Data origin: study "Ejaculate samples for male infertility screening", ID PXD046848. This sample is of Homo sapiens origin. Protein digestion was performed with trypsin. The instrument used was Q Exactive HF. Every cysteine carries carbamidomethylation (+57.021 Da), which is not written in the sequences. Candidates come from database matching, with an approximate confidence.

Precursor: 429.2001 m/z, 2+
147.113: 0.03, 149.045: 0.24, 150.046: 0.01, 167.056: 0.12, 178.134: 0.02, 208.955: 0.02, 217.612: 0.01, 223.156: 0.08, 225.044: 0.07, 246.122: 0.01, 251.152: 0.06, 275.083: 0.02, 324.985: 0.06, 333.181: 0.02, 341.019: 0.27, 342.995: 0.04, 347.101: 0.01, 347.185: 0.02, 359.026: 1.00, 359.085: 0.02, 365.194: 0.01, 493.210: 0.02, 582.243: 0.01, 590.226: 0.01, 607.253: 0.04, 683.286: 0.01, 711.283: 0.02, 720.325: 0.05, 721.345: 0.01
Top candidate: HLNCGEK
Estimated confidence: secure
Modified residues: only the fixed ones
Elemental formula: C34H56N12O12S
Monoisotopic mass: 856.3861 Da
Intensity explained: 16%
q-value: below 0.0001
Taxon: Homo sapiens
Neutral mass: 856.386 Da
Order taken from the database: none
Explained peaks:
y1	147.113
a2	223.156
b2	251.152
y3	333.181
b3-18	347.185
b3	365.194
y4	493.210
b5	582.243
y5-17	590.226
y5	607.253
b6	711.283
y6	720.325